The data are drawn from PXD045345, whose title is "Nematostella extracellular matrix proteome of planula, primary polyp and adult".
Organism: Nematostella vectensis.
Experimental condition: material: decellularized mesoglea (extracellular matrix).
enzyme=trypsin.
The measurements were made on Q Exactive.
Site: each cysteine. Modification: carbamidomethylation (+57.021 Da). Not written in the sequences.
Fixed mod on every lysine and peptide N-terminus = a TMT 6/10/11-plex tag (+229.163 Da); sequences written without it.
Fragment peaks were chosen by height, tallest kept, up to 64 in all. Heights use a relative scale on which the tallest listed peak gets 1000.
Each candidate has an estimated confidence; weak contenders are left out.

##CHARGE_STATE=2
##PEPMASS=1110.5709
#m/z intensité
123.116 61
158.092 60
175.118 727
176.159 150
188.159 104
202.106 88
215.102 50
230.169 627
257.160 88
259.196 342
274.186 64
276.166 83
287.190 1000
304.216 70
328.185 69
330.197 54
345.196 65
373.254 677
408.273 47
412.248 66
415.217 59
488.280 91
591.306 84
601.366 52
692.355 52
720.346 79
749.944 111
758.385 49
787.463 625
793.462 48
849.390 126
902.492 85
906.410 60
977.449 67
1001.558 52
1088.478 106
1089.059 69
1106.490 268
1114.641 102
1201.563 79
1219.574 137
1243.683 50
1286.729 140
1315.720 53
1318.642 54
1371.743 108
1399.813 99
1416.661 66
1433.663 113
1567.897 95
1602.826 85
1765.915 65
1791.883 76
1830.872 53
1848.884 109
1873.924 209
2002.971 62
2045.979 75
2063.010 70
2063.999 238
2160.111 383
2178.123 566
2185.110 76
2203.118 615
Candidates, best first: {"GHYTEGAELMDSVLDVVR": "80%"}
Measured neutral mass: 2219.127 Da
Labelled peaks: 287.19: b1, 175.12: y1, 373.25: y3, 230.17: cleaved tag, 787.46: y7, 259.20: a1, 1433.66: b11, 488.28: y4, 257.16: y2-NH3, 902.49: y8, 2045.98: b17, 328.19: internal VLD, 274.19: y2, 158.09: y1-NH3, 415.22: internal DSVL, 601.37: y5